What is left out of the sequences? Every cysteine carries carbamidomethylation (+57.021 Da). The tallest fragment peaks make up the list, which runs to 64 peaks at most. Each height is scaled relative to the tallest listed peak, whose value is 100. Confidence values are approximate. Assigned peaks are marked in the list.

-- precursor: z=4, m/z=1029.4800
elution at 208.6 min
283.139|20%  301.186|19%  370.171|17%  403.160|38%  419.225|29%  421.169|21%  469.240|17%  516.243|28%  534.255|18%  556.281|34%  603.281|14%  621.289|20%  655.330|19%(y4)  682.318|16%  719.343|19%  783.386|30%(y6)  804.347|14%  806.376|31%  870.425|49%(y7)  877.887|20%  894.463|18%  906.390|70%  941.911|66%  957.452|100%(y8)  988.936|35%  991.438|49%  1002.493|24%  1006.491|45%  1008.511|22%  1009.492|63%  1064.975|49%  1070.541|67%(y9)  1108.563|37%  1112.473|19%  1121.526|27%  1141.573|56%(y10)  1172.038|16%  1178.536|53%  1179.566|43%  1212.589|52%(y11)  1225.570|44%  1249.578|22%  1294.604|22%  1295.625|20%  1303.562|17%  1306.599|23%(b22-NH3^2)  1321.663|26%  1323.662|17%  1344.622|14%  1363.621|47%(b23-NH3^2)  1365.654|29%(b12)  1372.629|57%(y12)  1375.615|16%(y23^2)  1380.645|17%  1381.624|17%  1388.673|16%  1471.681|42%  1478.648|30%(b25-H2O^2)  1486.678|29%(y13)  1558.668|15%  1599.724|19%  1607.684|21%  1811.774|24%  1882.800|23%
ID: (+42.01)-SLSYHSGQKFSTFDRDQDLFVQNCAALSSGAFWFR
P(correct): 0.90
Modified residues: acetylation on the N-terminus
Monoisotopic mass: 4113.9068 Da
Bond coverage: 10 of 34
Precursor neutral mass: 4113.891 Da
Order taken from the database: S1-T12, F13-Q22, G30-A31, F32-R35

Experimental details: The specimen is from Homo sapiens. Sample details: material: saphenous vein tissue; clinical group: varicose vein; extract: 4 M guanidine hydrochloride extract. Fragmentation technique: HCD.